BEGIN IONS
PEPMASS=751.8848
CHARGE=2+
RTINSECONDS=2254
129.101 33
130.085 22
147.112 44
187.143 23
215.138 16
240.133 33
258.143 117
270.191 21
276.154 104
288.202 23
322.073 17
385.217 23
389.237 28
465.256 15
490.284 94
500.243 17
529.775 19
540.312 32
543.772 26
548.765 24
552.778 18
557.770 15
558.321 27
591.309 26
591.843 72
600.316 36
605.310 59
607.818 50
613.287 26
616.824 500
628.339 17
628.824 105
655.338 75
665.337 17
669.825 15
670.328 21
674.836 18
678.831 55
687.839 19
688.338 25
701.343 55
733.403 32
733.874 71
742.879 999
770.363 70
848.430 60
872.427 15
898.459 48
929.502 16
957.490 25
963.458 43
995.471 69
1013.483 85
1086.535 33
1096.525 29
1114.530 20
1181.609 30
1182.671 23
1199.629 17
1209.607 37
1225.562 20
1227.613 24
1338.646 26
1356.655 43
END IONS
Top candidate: [Acetyl]-LDLRDDKDTIEK (0.90)
Mods: acetylation on the N-terminus
Formula: C63H107N17O25
Calculated monoisotopic mass: 1501.7624 Da
Precursor mass error: -4.9 ppm
Explained intensity: 79%
Cleavages seen: 9 of 11
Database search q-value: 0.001
Neutral mass: 1501.755 Da
Stretches of unproven order: L1-D2, L3-R4
Fragment matches:
129.10	y1-H2O+
130.09	y1-NH3+
147.11	y1+
187.14	int TI-CO
215.14	int TI
258.14	y2-H2O+
270.19	int LR
276.15	y2+
385.22	int DLR
389.24	y3+
490.28	y4+
500.24	int DLRD
540.31	b4+
548.77	b9-H2O++
557.77	b9++
605.31	y5+
607.82	y10-H2O++
616.82	y10++
655.34	b5+
665.34	y11-H2O++
669.83	b11-H2O++
670.33	b11-H2O++ 13C
678.83	b11++
733.40	y6+
742.88	p-H2O++
770.36	b6+
848.43	y7+
898.46	b7+
963.46	y8+
995.47	b8-H2O+
1013.48	b8+
1086.54	a9+
1096.53	b9-H2O+
1114.53	b9+
1209.61	b10-H2O+
1227.61	b10+
1338.65	b11-H2O+
1356.66	b11+

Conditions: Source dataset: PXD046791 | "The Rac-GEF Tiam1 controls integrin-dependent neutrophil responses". The sample was taken from Mus musculus. The sample: material: neutrophils; treatment: fMLP; bait GST-Rac1-G15A; extract: GST-Rac1-G15A pull-down, high-pH reversed-phase fractions. Digestion of the proteins employed trypsin. The instrument in this experiment was Orbitrap Fusion Lumos; ions were fragmented by HCD.